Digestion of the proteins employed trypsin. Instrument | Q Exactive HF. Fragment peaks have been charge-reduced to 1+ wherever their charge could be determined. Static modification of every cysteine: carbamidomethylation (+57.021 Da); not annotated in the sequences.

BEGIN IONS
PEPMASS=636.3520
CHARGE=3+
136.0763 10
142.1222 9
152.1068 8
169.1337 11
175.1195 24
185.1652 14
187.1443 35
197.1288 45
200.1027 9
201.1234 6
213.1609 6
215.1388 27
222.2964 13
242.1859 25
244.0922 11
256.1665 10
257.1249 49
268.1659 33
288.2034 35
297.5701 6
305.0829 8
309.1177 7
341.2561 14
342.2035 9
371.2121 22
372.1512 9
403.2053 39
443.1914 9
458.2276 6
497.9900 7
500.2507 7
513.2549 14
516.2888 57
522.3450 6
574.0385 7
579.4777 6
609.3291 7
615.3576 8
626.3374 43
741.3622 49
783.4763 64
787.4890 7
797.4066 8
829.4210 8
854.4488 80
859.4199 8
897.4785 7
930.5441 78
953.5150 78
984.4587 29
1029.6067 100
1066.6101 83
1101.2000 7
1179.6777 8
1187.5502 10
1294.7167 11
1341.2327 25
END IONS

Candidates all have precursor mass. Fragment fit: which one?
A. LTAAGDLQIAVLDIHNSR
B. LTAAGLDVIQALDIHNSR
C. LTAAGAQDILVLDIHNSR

Which one? C, LTAAGAQDILVLDIHNSR.

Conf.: 0.99
Peak assignments: 1066.6101 -> y9, 854.4488 -> y7, 953.5150 -> y8, 257.1249 -> int. GAQ, 741.3622 -> y6, 197.1288 -> b2-H2O, 626.3374 -> y5, 187.1443 -> a2, 268.1659 -> b3-H2O, 215.1388 -> b2, 175.1195 -> y1, 185.1652 -> int. LV-CO, 513.2549 -> y4, 1294.7167 -> y11, 244.0922 -> int. QD, 200.1027 -> int. AQ, 372.1512 -> int. GAQD, 342.2035 -> int. DIL, 1179.6777 -> y10, 897.4785 -> y17^2, 213.1609 -> int. LV